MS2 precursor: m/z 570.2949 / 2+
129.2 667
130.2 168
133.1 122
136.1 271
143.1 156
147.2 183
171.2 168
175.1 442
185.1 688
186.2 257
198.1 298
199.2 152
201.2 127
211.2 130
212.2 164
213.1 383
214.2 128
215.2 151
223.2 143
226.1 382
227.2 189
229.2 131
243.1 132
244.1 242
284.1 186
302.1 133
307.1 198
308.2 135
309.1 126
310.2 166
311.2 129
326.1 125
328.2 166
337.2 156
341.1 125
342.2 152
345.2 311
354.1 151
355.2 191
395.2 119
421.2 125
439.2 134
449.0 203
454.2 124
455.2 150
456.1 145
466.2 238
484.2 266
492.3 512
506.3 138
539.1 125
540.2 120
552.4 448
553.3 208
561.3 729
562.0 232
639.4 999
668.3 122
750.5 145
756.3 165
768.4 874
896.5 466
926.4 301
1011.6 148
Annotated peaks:
175.1	y1
345.2	y3
492.3	y4
639.4	y5
768.4	y6
896.5	y7
449.0	y7²⁺
1011.6	y8
506.3	y8²⁺
244.1	b2
328.2	y3-NH3
750.5	y6-H2O
226.1	b2-H2O
354.1	b3-H2O
355.2	b3-NH3
484.2	b4-NH3
561.3	precursor-H2O²⁺
Matches:
#1 QDKEFFGLR, 0.99
PTMs: none; Elemental formula: C52H78N14O15; Explained intensity: 41%; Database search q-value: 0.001; Species: Homo sapiens; Residues the ladder does not order: G7-L8

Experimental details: Sample organism: Homo sapiens. Conditions of this sample: run type: fraction series; strain: HCCLM3; material: cultured cells; health: hepatocellular carcinoma; medium: DMEM with 10% fetal bovine serum; extract: whole-cell lysate tryptic peptides, high-pH reversed-phase fractionated; fraction: 3. The protease used was trypsin. The instrument was Q Exactive HF, and the fragmentation method was HCD. Fragment m/z values are accurate only to about 0.5.